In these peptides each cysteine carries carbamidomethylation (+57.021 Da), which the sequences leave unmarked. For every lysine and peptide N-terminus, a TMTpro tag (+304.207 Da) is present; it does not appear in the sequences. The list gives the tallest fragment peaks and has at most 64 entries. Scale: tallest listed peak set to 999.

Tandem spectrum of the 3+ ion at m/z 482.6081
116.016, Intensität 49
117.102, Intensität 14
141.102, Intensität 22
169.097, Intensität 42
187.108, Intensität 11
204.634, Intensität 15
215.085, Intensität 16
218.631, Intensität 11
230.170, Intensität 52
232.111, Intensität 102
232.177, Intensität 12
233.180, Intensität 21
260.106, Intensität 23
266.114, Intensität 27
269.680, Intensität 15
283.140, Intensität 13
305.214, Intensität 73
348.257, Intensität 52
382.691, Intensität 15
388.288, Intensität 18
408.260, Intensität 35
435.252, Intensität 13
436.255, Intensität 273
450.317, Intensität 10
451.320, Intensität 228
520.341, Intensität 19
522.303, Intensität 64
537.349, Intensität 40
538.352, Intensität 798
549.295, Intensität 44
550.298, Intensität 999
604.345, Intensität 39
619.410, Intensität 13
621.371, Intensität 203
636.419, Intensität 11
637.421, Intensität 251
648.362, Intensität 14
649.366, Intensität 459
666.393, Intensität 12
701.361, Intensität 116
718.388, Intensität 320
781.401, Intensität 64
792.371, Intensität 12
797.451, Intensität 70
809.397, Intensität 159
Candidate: MNVCVSK
Reliability: 99%
Alternatives: -
Molecular formula: C49[13C]14H110N12[15N]4O17S2 | Theoretical neutral mass: 1444.8027 Da | Protein match: Heterogeneous nuclear ribonucleoprotein L (Hnrnpl, F1LQ48) | Residues: 483-489 | Protein's organism: Rattus norvegicus | Measured neutral mass: 1444.802 Da | Residues whose order the peaks leave open: none
Fragment annotation:
550.298 b2+
538.352 y2+
649.366 b3+
436.255 b1+
637.421 y3+
451.320 y1+
621.371 a3+
809.397 b4+
232.111 VC-CO internal
305.214 intact tag
797.451 y4+
781.401 a4+
522.303 a2+
169.097 VS-H2O internal
408.260 a1+
260.106 VC internal
520.341 y2-H2O+
269.680 y2++
619.410 y3-H2O+
792.371 b4-NH3+
187.108 VS internal

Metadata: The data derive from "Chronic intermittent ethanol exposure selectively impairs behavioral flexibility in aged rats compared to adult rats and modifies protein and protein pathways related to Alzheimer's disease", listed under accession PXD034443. The sample analysed here came from Rattus norvegicus. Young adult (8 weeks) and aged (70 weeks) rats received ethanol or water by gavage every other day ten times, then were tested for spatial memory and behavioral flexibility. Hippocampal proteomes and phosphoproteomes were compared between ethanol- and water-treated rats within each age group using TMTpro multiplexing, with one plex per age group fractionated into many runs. Sample details: material: hippocampus; time: young adult (8 weeks old at start); tmt mix: ethanol gavage and water gavage rats; fraction: 13. Proteins were cut into peptides with trypsin. The spectra were recorded on Q Exactive HF.